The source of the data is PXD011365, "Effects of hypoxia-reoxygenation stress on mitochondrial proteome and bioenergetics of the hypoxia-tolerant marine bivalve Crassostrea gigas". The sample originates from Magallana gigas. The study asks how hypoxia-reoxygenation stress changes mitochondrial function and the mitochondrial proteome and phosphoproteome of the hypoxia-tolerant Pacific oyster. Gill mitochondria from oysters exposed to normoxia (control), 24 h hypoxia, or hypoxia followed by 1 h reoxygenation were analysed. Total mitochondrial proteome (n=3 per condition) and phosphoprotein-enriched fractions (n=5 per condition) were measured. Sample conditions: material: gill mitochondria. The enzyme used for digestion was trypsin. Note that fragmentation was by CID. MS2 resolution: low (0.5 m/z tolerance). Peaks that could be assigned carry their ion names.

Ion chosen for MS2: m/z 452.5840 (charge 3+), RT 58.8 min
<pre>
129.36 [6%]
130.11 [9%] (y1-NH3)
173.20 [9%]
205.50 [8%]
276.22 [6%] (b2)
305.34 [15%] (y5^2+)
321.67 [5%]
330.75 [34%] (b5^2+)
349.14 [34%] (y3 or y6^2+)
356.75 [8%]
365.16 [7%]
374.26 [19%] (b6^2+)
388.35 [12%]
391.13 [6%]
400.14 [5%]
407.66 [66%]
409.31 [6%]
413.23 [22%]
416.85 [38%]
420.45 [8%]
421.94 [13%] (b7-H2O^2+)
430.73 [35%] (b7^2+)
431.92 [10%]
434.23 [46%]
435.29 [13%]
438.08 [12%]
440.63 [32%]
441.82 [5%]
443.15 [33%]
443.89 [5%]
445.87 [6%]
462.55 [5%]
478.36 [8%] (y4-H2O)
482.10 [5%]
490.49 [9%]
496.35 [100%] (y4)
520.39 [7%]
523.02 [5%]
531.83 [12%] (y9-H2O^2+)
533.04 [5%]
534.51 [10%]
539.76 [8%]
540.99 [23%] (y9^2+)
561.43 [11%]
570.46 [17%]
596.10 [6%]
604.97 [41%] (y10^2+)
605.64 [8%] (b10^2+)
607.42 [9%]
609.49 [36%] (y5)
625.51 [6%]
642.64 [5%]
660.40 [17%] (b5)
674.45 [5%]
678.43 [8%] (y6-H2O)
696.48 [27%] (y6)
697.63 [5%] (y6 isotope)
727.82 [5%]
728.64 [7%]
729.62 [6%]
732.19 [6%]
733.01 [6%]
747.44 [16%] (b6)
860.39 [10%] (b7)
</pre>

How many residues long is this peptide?
11 residues in total.

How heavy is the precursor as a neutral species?
1354.730 Da, from (m/z − 1.00728) × 3.

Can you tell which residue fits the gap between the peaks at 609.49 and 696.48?
gap=86.99; residue=serine (S); residue mass=87.03

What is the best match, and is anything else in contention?
FKPTWSIFTTK (0.99)